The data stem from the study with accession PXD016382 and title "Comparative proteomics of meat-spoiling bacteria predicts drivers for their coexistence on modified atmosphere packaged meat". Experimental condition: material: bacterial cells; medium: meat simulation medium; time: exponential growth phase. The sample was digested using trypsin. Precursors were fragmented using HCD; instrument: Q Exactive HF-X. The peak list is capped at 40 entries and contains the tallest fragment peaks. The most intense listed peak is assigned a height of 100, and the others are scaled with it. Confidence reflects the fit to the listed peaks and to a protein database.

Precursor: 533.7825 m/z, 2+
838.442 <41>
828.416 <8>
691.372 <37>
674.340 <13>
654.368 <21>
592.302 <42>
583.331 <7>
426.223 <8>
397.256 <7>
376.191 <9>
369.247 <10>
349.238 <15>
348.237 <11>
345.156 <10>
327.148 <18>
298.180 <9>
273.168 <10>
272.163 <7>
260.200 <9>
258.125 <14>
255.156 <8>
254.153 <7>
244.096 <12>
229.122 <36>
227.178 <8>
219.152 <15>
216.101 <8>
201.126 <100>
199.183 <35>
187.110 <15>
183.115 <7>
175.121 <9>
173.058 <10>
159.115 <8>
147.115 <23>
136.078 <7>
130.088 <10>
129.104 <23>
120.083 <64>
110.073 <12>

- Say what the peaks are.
  147.115 is y1, 592.302 is y5, 691.372 is y6, 838.442 is y7, 229.122 is b2, 376.191 is b3, 129.104 is y1-H2O, 130.088 is y1-NH3, 674.340 is y6-NH3, 201.126 is a2, 216.101 is internal TN, 120.083 is Imm-F

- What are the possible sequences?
  DLFVTNTEK - secure, 98%

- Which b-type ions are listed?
  b2 and b3.

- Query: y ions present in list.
  y1, y5, y6 and y7.

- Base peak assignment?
  m/z 201.126 is a2: the first 2 residues (DL), charge 1+, minus CO.